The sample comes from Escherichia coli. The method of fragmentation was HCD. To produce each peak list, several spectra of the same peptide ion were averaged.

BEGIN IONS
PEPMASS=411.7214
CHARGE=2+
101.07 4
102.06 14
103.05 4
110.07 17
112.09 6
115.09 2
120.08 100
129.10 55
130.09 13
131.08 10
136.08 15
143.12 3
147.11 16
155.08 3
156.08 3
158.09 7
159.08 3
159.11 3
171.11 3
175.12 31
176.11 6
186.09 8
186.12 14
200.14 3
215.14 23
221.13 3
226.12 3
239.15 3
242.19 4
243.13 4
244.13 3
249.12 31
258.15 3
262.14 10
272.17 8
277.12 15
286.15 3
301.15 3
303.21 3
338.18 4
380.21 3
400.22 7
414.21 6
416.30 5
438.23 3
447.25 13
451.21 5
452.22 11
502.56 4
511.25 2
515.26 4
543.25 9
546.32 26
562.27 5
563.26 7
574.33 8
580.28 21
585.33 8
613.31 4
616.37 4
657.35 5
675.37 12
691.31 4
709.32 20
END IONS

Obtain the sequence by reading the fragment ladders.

Precursor m/z 411.7214, charge 2+, neutral mass 821.428 Da.

The y series goes from the C-terminus, and its starting value is water plus a proton (19.018):
y1 147.11: +128.09 = K
y2 262.14: +115.03 = D
y4 447.25: +185.11 = a mass that would fit G + K
y5 546.32: +99.07 = V
y6 675.37: +129.05 = E
Last y ion to whole peptide (MH+): 147.07 = F

Together the steps give FEV<gap 185.11>DK, with each open stretch written as its mass.

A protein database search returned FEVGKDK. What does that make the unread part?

Gap 185.11 -> GK (185.116)
The whole peptide comes to 821.428 Da, against 821.428 measured.

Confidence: almost certain, 99%
Ions assigned: [(147.11, "y1"), (262.14, "y2"), (447.25, "y4"), (546.32, "y5"), (675.37, "y6"), (338.18, "y6²⁺"), (277.12, "b2"), (129.10, "y1-H2O"), (130.09, "y1-NH3"), (244.13, "y2-H2O"), (657.35, "y6-H2O"), (249.12, "a2"), (301.15, "internal GKD"), (400.22, "internal VGKD"), (102.06, "Imm-E"), (120.08, "Imm-F")]